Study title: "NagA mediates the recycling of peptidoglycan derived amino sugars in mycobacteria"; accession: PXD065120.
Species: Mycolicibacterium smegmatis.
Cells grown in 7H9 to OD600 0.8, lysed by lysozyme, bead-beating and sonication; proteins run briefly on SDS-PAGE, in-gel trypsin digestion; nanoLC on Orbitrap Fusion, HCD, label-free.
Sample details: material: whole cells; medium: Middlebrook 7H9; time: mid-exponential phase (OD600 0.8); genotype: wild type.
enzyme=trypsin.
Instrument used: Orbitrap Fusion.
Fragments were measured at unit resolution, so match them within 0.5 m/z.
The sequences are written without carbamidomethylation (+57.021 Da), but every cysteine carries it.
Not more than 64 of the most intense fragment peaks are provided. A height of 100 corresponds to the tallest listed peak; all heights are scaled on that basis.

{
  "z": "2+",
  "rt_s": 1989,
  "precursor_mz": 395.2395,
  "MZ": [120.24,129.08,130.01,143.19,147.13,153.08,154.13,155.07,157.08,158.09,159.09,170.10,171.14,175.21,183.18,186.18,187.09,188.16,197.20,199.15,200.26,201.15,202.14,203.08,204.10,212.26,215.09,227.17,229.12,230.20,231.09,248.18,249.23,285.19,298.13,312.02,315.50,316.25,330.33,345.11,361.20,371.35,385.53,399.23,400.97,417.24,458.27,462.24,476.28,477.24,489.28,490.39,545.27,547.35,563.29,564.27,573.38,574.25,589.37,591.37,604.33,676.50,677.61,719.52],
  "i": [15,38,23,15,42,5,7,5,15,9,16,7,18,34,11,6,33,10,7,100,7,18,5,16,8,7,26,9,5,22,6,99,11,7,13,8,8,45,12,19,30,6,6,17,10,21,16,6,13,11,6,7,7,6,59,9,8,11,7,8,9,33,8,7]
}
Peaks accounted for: 147.13 = y1 +K; 248.18 = y2 +T; 361.20 = y3 +I; 476.28 = y4 +D; 563.29 = y5 +S; 676.50 = y6 +L; 227.17 = b2 +LL; 129.08 = y1-H2O; 230.20 = y2-H2O; 458.27 = y4-H2O; 545.27 = y5-H2O; 199.15 = a2; 564.27 = y5 isotope; 677.61 = y6 isotope
ID: LLSDITK, 99%
Modifications: none
Formula: C35H64N8O12
Calculated mass: 788.4644 Da
Error: +0.1 ppm
Share of listed intensity explained: 44%
Backbone bonds with an ion: 6 of 6
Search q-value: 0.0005
Source protein: Beta sliding clamp (dnaN, A0QND6)
Organism: Mycolicibacterium smegmatis
Order not shown by the fragments: none